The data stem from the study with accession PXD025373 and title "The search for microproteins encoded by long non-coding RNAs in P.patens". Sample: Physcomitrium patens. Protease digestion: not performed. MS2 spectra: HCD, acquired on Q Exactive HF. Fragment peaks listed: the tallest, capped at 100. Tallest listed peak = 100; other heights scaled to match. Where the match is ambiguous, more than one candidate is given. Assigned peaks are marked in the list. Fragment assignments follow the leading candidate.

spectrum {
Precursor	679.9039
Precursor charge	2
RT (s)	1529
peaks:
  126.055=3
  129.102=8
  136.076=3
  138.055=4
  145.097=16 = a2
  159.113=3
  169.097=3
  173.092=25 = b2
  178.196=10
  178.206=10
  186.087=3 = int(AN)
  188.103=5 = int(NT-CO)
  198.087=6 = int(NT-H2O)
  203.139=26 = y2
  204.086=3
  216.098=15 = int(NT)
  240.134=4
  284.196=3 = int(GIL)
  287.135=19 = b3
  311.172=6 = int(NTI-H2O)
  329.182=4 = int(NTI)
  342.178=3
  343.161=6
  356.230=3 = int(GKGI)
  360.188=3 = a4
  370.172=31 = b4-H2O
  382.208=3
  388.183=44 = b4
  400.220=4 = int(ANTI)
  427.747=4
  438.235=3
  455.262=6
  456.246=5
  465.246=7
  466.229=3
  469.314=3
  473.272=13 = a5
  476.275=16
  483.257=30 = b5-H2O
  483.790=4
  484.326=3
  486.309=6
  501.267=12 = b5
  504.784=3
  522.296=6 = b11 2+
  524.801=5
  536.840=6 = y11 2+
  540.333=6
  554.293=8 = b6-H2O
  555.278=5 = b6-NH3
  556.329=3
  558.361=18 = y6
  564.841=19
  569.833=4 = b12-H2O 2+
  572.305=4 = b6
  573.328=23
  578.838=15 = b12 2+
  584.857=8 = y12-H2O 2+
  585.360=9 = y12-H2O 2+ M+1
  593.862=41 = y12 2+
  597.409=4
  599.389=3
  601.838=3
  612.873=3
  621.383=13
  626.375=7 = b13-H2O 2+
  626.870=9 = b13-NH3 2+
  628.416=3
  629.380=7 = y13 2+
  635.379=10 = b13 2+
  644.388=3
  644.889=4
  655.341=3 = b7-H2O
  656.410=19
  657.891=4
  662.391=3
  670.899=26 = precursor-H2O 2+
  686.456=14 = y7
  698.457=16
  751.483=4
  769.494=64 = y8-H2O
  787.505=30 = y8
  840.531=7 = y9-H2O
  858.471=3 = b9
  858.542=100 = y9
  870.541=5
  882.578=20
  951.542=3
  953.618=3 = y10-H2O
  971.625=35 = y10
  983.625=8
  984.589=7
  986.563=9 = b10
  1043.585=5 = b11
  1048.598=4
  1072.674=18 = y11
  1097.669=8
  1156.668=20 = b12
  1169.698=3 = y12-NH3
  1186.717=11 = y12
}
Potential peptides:
- TANTIATKGKGILA (confidence 0.99)
Modified residues: none | Precursor error: +0.2 ppm | Matched intensity: 71% | Bonds covered: 13 of 13 | From protein: Fructose-bisphosphate aldolase (PHYPA_023284, A0A2K1J1I1) | Residues: 53-66 | Measured neutral mass: 1357.793 Da | Residues the ladder does not order: none